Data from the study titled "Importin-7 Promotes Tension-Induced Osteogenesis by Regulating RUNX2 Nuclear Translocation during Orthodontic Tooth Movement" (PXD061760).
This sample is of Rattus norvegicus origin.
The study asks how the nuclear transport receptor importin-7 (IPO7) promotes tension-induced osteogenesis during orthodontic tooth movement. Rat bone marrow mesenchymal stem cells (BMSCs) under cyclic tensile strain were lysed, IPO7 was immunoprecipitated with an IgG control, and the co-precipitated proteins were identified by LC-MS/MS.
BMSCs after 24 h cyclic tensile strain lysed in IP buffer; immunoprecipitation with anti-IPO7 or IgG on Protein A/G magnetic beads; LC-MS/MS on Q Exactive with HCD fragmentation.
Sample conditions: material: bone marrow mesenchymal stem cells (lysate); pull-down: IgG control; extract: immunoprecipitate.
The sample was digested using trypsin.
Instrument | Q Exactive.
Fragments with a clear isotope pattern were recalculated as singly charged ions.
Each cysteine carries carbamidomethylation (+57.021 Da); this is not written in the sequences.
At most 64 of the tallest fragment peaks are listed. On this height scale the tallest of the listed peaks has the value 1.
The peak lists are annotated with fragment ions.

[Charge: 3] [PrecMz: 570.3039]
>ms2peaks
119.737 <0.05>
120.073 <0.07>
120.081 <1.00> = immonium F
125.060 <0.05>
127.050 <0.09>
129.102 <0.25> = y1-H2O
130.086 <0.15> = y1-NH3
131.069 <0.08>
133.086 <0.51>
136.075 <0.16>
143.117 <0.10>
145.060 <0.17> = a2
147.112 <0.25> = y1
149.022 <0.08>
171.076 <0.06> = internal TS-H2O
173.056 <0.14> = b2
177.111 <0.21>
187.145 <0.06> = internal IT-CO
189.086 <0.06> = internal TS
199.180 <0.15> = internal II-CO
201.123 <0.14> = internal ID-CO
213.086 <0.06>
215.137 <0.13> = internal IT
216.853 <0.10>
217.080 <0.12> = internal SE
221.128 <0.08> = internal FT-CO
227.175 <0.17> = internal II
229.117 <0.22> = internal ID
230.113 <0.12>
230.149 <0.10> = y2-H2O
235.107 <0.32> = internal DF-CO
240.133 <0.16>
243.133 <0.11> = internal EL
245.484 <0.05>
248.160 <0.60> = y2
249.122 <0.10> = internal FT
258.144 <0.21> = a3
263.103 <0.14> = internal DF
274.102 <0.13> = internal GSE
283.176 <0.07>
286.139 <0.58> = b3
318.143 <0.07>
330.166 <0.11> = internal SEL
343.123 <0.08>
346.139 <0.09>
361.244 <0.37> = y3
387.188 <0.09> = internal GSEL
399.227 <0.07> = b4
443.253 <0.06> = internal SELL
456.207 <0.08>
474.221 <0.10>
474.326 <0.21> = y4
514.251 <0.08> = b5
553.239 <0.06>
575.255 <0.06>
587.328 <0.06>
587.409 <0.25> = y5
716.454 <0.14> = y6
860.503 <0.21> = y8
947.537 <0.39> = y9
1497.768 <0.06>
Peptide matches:
1. DGIIDFTSGSELLITK | 99%
Formula: C76H125N17O27; Mass error: -1.9 ppm; Intensity explained: 74%; Cleavages seen: 12 of 15; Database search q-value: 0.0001; Source protein: Unconventional myosin-Ic (Myo1c, Q63355); Location: 1013-1028; Protein's organism: Rattus norvegicus; Order taken from the database: D1-G2, F6-T7, G9-S10